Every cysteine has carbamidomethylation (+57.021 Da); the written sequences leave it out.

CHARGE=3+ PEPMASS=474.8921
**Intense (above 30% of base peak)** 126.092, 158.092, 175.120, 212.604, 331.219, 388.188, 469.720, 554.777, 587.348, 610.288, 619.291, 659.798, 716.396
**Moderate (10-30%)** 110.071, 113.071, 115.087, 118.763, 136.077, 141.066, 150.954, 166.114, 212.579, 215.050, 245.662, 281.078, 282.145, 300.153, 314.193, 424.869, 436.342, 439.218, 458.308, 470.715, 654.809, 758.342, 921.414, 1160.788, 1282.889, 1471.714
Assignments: 175.12 y1; 331.22 y2; 166.11 y2++; 388.19 y6++; 469.72 y7++; 554.78 y8++; 619.29 y9++; 654.81 y10++; 314.19 y2-NH3; 758.34 y6-NH3; 921.41 y7-NH3; 610.29 y9-H2O++; 158.09 a2; 282.15 int EK[Acetyl]-H2O; 300.15 int EK[Acetyl]; 126.09 K(ac)-NH3 immonium; 136.08 Y immonium
Putative peptide: NAEK[Acetyl]YAEEDRR
Match probability: 99%
Modifications: acetylation on K4
Molecular formula: C58H91N19O23
Calculated mass: 1421.6535 Da
Error: +0.7 ppm
Share of listed intensity explained: 59%
Protein's organism: Mus musculus
Measured neutral mass: 1421.654 Da
Order not shown by the fragments: A6-D9

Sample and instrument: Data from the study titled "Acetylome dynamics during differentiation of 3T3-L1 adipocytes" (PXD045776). Material from Mus musculus was analysed. Recorded for this sample: strain: 3T3-L1; material: differentiating adipocyte cells; extract: acetyl-lysine peptide immunoaffinity enrichment. Proteins were subjected to digestion with trypsin. Recorded on Q Exactive HF.